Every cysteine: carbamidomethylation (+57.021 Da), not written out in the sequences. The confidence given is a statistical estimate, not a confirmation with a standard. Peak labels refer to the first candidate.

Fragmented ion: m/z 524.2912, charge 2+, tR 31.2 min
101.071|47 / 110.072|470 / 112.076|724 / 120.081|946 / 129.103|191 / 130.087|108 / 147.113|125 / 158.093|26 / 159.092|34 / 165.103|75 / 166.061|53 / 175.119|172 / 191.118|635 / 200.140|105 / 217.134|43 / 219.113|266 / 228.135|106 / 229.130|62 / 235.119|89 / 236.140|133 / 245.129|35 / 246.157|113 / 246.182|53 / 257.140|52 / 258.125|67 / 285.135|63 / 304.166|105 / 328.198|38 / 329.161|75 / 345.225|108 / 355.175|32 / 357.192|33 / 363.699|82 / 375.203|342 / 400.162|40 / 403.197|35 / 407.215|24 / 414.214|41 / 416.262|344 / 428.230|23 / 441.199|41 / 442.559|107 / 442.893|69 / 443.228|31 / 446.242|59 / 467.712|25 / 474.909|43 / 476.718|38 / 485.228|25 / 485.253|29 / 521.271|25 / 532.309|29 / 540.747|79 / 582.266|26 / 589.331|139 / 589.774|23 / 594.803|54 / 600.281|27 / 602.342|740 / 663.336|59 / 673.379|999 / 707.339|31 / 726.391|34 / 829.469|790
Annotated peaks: y1 +R at 175.119; y2 +A at 246.157; y3 +E at 375.203; y5 +AR at 602.342; y7 +RA at 829.469; b2 +AF at 219.113; b4 +RA at 446.242; b6 +AR at 673.379; y1-NH3 at 158.093; y2-NH3 at 229.130; y3-H2O at 357.192; b6-H2O 2+ at 328.198; b8-H2O 2+ at 428.230; a2 at 191.118; F immonium at 120.081
Best match: AFRAAREAR
Probability correct: 85%
Modified residues: none | Bonds covered: 5 of 8 | Precursor neutral mass: 1046.568 Da | Stretches of unproven order: A1-F2, R3-A4, A5-R6

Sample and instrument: The material is from Homo sapiens. Recorded for this sample: material: blood plasma; clinical group: obesity; extract: undepleted plasma digest. Fragmentation technique: HCD.